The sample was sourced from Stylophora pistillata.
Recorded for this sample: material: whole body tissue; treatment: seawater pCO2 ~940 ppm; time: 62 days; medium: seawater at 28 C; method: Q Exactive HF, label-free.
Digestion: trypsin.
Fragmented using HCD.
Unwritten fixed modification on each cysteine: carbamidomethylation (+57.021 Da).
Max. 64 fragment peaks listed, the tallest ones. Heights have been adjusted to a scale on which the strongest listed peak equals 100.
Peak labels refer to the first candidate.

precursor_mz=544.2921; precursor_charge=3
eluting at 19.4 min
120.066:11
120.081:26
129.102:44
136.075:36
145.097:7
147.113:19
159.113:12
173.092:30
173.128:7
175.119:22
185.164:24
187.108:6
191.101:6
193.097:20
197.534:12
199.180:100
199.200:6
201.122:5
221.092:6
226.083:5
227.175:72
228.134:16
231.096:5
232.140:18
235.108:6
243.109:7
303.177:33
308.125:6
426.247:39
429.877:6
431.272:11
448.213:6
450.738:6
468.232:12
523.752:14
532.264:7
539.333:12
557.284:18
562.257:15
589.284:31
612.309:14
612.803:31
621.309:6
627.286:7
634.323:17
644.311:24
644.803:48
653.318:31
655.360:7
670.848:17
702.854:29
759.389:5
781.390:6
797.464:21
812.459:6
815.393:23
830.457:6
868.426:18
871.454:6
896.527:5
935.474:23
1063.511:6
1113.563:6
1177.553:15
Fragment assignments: 175.12 (y1 +R), 232.14 (y2 +G), 303.18 (y3 +A), 431.27 (y4 +K), 468.23 (y8^2+), 1063.51 (y9 +Q), 532.26 (y9^2+), 1177.55 (y10 +N), 589.28 (y10^2+), 653.32 (y11^2+ +Q), 702.85 (y12^2+ +V), 759.39 (y13^2+ +L), 227.18 (b2 +LL), 523.75 (y9-17^2+), 1113.56 (y10-64), 557.28 (y10-64^2+), 644.31 (y11-18^2+), 644.80 (y11-17^2+), 670.85 (y12-64^2+), 199.18 (a2), 228.13 (VQ internal), 243.11 (QN internal)
Leading candidate: LLVQNQDEM[Oxidation]LKAGR (fair, 70%) or LLVQNQDEM[Oxidation]IKAGR (speculative, 30%)
Observed mass: 1629.854 Da